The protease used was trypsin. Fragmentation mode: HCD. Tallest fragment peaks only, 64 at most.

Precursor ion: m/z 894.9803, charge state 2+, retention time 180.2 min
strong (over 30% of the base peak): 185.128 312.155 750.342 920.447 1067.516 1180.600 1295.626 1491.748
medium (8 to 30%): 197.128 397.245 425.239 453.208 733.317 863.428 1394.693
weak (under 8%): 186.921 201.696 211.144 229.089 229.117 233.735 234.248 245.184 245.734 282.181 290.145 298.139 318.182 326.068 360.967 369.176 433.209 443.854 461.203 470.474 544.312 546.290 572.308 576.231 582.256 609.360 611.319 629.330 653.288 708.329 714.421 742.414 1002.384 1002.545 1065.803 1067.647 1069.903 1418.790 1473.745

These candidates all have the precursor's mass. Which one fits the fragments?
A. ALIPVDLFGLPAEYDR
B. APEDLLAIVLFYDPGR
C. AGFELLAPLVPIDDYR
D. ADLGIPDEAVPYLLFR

Option: A; peptide: ALIPVDLFGLPAEYDR.

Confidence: high
Fragment annotation:
mz,ion
185.128,b2
197.128,int(PV)
211.144,int(IP)
229.117,int(DL)
282.181,int(LPA)
290.145,y2
298.139,int(PAE)
312.155,int(PVD)
318.182,int(LFG)
425.239,int(IPVD)
433.209,int(DLFG)
453.208,y3
461.203,int(PAEY)
572.308,int(PVDLF)
576.231,int(PAEYD)
582.256,y4
609.360,b6
629.330,int(PVDLFG)
653.288,y5
733.317,y6-NH3
750.342,y6
863.428,y7
920.447,y8
1067.516,y9
1180.600,y10
1295.626,y11
1394.693,y12
1473.745,y13-H2O
1491.748,y13